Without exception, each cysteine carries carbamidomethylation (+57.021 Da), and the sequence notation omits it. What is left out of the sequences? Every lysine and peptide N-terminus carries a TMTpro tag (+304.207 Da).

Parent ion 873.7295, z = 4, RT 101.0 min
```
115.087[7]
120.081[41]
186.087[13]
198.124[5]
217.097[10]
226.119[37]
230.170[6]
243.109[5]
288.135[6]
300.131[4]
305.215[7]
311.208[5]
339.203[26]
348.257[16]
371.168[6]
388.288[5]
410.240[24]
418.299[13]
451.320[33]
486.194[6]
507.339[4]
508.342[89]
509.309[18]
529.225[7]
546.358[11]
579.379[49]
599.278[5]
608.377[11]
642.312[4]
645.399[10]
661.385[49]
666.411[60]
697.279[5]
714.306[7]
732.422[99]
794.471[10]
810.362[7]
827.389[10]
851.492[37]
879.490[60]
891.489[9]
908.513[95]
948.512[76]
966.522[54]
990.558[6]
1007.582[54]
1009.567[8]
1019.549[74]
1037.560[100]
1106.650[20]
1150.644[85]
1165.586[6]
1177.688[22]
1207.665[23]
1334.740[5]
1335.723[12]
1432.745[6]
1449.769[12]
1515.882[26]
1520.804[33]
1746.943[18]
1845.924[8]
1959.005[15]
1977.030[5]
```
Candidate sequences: {"LQDAFSAIGQNADLDLPQIAVVGGQSAGK": "confident"}
Modified residues: only the fixed ones | Elemental formula: C141[13C]14H253N37[15N]4O49 | Calculated monoisotopic mass: 3490.8917 Da | Mass error: -0.8 ppm | Intensity explained: 91% | Organism: Rattus norvegicus | Precursor neutral mass: 3490.889 Da | Residues whose order the peaks leave open: D13-L16, P17-I19
Interpreted peaks: Imm-F (120.081), int. GQ (186.087), int. PQ-CO (198.124), int. PQ (226.119), int. QN (243.109), int. GQN (300.131), tag ion (305.215), int. LPQ (339.203), int. GQNA (371.168), int. PQIA (410.240), b1 (418.299), y1 (451.320), y2 (508.342), int. PQIAV (509.309), b2 (546.358), y3 (579.379), int. PQIAVV (608.377), b3 (661.385), y4 (666.411), b4 (732.422), y5 (794.471), y6 (851.492), b5 (879.490), y7-NH3 (891.489), y7 (908.513), b6-H2O (948.512), b6 (966.522), y8-NH3 (990.558), y8 (1007.582), a7 (1009.567), b7-H2O (1019.549), b7 (1037.560), y9 (1106.650), b8 (1150.644), y10 (1177.688), b9 (1207.665), b10 (1335.723), b11-NH3 (1432.745), b11 (1449.769), y13 (1515.882), b12 (1520.804), b15-H2O (1845.924), b16-H2O (1959.005), b16 (1977.030)

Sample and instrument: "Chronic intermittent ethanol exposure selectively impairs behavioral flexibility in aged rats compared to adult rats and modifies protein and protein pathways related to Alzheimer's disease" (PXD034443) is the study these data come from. Sample source (organism): Rattus norvegicus. Proteolysis: trypsin. Analysis was carried out on Q Exactive HF.